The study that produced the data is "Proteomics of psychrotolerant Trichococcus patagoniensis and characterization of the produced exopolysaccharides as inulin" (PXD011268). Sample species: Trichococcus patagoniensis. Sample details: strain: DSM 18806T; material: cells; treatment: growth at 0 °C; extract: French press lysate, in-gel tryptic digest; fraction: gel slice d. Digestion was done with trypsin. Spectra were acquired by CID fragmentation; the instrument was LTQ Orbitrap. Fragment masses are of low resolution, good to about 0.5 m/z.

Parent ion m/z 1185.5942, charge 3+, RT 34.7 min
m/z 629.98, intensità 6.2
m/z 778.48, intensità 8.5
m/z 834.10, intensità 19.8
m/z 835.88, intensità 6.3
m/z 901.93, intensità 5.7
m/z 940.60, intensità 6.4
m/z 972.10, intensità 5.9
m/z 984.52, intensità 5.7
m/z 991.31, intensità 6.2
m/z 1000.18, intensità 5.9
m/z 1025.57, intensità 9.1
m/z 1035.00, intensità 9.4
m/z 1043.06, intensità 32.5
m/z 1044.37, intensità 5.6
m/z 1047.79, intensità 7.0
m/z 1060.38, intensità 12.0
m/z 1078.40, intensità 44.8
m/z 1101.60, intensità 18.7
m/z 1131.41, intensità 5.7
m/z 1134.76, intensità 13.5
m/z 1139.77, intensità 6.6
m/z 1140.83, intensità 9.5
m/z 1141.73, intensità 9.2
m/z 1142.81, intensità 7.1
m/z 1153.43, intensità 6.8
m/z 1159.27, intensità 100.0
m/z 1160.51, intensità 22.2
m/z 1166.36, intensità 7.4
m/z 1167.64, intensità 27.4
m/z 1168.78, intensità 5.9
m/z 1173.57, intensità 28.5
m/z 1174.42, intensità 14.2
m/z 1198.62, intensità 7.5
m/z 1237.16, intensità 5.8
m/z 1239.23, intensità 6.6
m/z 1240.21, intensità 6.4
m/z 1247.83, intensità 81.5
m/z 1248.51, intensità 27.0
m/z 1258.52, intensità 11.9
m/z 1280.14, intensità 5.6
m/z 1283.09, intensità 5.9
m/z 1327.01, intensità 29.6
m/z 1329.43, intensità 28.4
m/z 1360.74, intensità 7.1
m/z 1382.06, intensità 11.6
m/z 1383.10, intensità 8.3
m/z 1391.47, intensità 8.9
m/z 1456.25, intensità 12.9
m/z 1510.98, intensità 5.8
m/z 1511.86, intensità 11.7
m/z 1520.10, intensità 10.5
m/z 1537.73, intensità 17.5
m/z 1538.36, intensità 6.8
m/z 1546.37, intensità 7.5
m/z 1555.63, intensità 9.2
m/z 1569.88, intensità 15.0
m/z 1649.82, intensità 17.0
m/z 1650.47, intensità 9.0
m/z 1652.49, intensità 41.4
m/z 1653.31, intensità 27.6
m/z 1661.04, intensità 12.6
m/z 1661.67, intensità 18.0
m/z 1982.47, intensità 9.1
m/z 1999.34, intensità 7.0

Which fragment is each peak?
| m/z | ion |
|---|---|
| 834.10 | y(7) |
| 1159.27 | y(10) |
| 1258.52 | y(11) |
| 1329.43 | y(12) |
| 1555.63 | y(14) |
| 778.48 | y(14)(2+) |
| 835.88 | y(15)(2+) |
| 1035.00 | y(19)(2+) |
| 1078.40 | y(20)(2+) |
| 1134.76 | y(21)(2+) |
| 1247.83 | y(23)(2+) |
| 1327.01 | y(25)(2+) |
| 1391.47 | y(26)(2+) |
| 1456.25 | y(27)(2+) |
| 1520.10 | y(28)(2+) |
| 1569.88 | y(29)(2+) |
| 1649.82 | y(30)(2+) |
| 1060.38 | b(9) |
| 1000.18 | b(18)(2+) |
| 1198.62 | b(22)(2+) |
| 1661.67 | b(30)(2+) |
| 1044.37 | y(9)-18 |
| 1510.98 | y(28)-18(2+) |
| 972.10 | b(8)-17 |
| 991.31 | b(18)-18(2+) |
| 1047.79 | b(19)-18(2+) |
| 1139.77 | b(21)-18(2+) |
| 1537.73 | b(28)-18(2+) or y(14)-18 |

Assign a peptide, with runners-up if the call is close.
QKC[Carbamidomethyl]VQEESAPEISGNQVDLLAVPLDKQDNDSK - 0.99

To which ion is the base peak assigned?
You are looking at y(10) at m/z 1159.27, which corresponds to the last 10 residues (PLDKQDNDSK), charge 1+.